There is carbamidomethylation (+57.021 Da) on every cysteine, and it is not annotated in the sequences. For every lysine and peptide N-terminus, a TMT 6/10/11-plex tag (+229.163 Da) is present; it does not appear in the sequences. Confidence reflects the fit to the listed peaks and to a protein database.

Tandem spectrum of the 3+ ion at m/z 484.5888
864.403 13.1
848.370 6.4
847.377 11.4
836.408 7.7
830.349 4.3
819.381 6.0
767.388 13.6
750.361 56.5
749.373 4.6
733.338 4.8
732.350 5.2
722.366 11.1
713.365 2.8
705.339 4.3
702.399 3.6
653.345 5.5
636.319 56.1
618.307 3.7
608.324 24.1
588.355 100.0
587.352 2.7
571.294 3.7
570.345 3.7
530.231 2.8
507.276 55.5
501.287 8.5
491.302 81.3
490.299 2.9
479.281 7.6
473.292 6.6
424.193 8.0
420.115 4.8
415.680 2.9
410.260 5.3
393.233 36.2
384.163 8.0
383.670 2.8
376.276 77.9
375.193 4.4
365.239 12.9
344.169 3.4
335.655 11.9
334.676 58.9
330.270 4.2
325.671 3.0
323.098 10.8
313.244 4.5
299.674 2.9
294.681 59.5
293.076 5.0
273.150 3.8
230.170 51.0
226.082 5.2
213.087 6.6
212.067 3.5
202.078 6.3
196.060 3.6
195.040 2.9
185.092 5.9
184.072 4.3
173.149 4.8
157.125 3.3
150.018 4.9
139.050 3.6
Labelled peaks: 185.09: internal PD-CO; 213.09: internal PD; 230.17: intact tag; 294.68: y3 2+; 365.24: a1; 376.28: y1; 393.23: b1; 473.29: y2-H2O; 479.28: a2; 491.30: y2; 507.28: b2; 570.35: y3-H2O; 588.36: y3; 608.32: a3; 618.31: b3-H2O; 636.32: b3; 702.40: y4; 722.37: a4; 732.35: b4-H2O; 733.34: b4-NH3; 750.36: b4; 836.41: a5; 847.38: b5-NH3; 864.40: b5
Best candidate: YNENNPDK (confidence 0.99)
Modifications: only the fixed ones; Molecular formula: C57[13C]8H100N14[15N]2O21; Theoretical neutral mass: 1450.7458 Da; Matched intensity: 73%; Backbone bonds with an ion: 7 of 7; Precursor neutral mass: 1450.745 Da; Residues whose order the peaks leave open: none

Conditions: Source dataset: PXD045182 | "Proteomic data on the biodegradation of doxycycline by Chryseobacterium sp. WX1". Source species: Chryseobacterium sp. P567. Conditions of this sample: strain: WX1; material: cells; time: 24 h; medium: doxycycline degradation medium. Digest: trypsin. Acquisition details: instrument Orbitrap Exploris 480, fragmentation HCD.